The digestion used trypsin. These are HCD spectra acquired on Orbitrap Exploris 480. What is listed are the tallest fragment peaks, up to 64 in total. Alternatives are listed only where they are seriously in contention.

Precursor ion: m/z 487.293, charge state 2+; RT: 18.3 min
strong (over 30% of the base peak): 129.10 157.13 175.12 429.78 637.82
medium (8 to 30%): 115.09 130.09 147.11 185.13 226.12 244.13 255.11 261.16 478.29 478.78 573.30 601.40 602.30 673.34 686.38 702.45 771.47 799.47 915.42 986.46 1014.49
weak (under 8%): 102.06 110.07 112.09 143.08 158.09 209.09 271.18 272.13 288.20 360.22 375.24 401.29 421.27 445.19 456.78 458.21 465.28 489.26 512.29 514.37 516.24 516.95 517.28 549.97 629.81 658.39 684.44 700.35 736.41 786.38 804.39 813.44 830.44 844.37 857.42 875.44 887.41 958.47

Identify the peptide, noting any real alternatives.
DRTSLLIR (very strong, 99%)

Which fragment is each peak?
imm R-NH3 112.09 | y1-NH3+ 158.09 | y1+ 175.12 | b2-NH3+ 255.11 | y2-NH3+ 271.18 | b2+ 272.13 | y2+ 288.20 | y3+ 401.29 | y7-NH3++ 421.27 | y7++ 429.78 | precursor-H2O++ 478.29 | precursor-NH3++ 478.78 | y4+ 514.37 | b5+ 573.30 | y5+ 601.40 | a6+ 658.39 | y6-H2O+ 684.44 | b6+ 686.38 | y6+ 702.45 | a7+ 771.47 | b7+ 799.47

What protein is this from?
Bifunctional chorismate mutase/prephenate dehydratase (Amuc_0009, B2UL67), residues 300 to 307.

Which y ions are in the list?
y1, y2, y3, y4, y5, y6 and y7.

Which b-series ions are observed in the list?
b2, b5, b6 and b7.